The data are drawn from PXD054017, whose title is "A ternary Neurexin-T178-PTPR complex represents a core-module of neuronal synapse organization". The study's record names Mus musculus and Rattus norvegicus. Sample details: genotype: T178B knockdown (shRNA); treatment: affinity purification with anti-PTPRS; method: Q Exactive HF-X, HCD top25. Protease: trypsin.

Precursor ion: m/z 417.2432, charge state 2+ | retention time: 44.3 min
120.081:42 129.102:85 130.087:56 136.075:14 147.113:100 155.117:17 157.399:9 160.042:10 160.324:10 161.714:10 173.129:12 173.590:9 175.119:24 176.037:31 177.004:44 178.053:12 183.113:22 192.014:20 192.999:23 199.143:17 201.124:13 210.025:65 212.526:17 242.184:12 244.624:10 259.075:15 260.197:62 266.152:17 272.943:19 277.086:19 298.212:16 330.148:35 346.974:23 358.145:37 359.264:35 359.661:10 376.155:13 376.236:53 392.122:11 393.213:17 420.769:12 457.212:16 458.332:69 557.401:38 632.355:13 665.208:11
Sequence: [Formyl]-M[Oxidation]TVVVLK
Confidence: 85%
Modifications: formylation on the N-terminus and oxidation on M1
Theoretical neutral mass: 832.4728 Da
Cleavages seen: 6 of 6
Marked peaks:
  147.11 y1
  260.20 y2
  359.26 y3
  458.33 y4
  557.40 y5
  176.04 b1
  277.09 b2
  376.16 b3
  129.10 y1-H2O
  130.09 y1-NH3
  242.18 y2-H2O
  259.08 b2-H2O
  358.15 b3-H2O
  457.21 b4-H2O
  298.21 VVV internal